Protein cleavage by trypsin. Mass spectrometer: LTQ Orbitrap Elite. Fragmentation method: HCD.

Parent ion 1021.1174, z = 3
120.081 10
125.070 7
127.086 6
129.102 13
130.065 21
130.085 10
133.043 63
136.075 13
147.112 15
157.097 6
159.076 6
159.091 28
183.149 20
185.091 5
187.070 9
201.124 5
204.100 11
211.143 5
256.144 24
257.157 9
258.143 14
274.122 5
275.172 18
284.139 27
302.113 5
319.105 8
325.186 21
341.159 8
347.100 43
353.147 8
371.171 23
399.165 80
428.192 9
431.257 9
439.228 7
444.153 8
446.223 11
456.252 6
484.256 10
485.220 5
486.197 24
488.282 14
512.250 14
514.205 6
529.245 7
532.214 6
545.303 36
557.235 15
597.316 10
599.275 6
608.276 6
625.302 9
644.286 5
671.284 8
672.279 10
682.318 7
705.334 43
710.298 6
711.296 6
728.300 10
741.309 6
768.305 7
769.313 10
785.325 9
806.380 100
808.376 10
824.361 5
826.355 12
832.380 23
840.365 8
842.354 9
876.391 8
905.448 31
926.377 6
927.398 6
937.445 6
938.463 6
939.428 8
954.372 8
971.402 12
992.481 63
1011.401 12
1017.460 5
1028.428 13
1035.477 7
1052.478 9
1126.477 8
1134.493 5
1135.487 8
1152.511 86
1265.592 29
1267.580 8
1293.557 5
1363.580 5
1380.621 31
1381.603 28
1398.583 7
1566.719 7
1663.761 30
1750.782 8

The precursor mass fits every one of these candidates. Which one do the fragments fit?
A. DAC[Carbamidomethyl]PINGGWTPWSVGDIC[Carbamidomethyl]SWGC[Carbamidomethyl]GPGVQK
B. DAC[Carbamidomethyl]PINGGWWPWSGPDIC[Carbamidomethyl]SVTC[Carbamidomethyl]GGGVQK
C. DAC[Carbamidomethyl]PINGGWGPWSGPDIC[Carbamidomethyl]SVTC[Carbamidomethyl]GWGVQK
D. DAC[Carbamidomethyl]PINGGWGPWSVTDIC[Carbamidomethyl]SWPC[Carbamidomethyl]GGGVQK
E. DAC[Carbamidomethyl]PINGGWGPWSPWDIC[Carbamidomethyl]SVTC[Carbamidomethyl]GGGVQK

Answer: E (DAC[Carbamidomethyl]PINGGWGPWSPWDIC[Carbamidomethyl]SVTC[Carbamidomethyl]GGGVQK). Matching b and y ions: 11 for A, 20 for B, 17 for C, 20 for D and 26 for E.

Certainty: near certain, 99%
Annotated peaks: 147.11: y1 | 275.17: y2 | 431.26: y4 | 488.28: y5 | 545.30: y6 | 705.33: y7 | 806.38: y8 | 905.45: y9 | 992.48: y10 | 1152.51: y11 | 1265.59: y12 | 1380.62: y13 | 1663.76: y15 | 832.38: y15²⁺ | 1750.78: y16 | 1017.46: y18²⁺ | 187.07: b2 | 347.10: b3 | 444.15: b4 | 557.24: b5 | 671.28: b6 | 728.30: b7 | 785.33: b8 | 971.40: b9 | 1028.43: b10 | 1398.58: b13 | 129.10: y1-H2O | 130.09: y1-NH3 | 258.14: y2-NH3 | 1134.49: y11-H2O | 1135.49: y11-NH3 | 710.30: b7-H2O | 954.37: b9-NH3 | 1011.40: b10-NH3 | 159.08: a2 | 319.11: a3 | 529.25: a5 | 157.10: int GV | 183.15: int PI-CO | 185.09: int SP | 201.12: int VT | 211.14: int PI | 256.14: int PW-CO | 274.12: int IC[Carbamidomethyl] | 284.14: int PW | 302.11: int WD | 325.19: int PIN | 341.16: int WGP | 371.17: int C[Carbamidomethyl]PI | 399.17: int PWD | 428.19: int GPWS | 439.23: int PINGG | 485.22: int C[Carbamidomethyl]PIN | 486.20: int SPWD | 512.25: int PWDI | 672.28: int PWDIC[Carbamidomethyl] | 133.04: imm C(cam) | 159.09: imm W